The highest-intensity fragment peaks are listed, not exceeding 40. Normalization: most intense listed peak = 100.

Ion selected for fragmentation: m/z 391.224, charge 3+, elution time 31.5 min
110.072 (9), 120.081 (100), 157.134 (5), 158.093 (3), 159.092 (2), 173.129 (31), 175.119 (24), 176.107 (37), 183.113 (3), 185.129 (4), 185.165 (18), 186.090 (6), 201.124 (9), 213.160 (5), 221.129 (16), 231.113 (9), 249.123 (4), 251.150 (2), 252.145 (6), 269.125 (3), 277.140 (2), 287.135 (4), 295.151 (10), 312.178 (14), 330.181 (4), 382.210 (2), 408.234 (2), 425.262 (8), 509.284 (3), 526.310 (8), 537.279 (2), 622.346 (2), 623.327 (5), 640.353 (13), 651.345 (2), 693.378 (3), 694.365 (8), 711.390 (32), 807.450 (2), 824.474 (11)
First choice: FTVIANTLHR, probability 99%
Formula: C53H86N16O14 | Share of listed intensity explained: 86% | Bond coverage: 8 of 9
Identified fragments: 110.07 -> immonium H, 120.08 -> immonium F, 157.13 -> IA-CO internal, 158.09 -> y1-NH3, 173.13 -> TV-CO internal, 175.12 -> y1, 183.11 -> TV-H2O internal, 185.13 -> IA internal, 185.17 -> VI-CO internal, 201.12 -> TV internal, 213.16 -> VI internal, 221.13 -> a2, 231.11 -> b2-H2O, 249.12 -> b2, 251.15 -> LH internal, 269.13 -> ANT-H2O internal, 287.14 -> ANT internal, 295.15 -> y2-NH3, 312.18 -> y2, 330.18 -> b3-H2O, 408.23 -> y3-NH3, 425.26 -> y3, 509.28 -> y4-NH3, 526.31 -> y4, 622.35 -> y5-H2O, 623.33 -> y5-NH3, 640.35 -> y5, 693.38 -> y6-H2O, 694.37 -> y6-NH3, 711.39 -> y6, 807.45 -> y7-NH3, 824.47 -> y7

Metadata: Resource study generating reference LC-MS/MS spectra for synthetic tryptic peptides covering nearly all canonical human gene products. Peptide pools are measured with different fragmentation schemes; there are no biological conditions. Experimental condition: run type: standard. Fragmentation used: HCD. The peptides are synthetic standards.